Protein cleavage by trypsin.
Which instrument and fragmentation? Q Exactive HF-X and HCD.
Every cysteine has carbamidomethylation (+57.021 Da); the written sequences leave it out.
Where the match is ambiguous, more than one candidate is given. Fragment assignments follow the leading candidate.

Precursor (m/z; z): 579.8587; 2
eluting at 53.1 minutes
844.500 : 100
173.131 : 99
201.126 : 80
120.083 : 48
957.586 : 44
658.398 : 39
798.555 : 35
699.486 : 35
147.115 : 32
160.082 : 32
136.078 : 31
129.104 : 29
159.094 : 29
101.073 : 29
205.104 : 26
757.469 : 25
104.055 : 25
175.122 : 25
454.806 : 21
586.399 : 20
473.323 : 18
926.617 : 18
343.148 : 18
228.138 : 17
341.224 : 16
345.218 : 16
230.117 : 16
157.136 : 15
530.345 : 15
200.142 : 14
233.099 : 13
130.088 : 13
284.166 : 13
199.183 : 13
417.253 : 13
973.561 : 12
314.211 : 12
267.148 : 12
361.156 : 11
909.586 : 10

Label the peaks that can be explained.
147.115 = y1, 586.399 = y5, 699.486 = y6, 798.555 = y7, 926.617 = y8, 233.099 = b2, 361.156 = b3, 129.104 = y1-H2O, 130.088 = y1-NH3, 909.586 = y8-NH3, 343.148 = b3-H2O, 205.104 = a2, 341.224 = internal-QVL, 101.073 = imm. Q, 104.055 = imm. M

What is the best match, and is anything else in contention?
MTQVLINIVK (confidence 99%)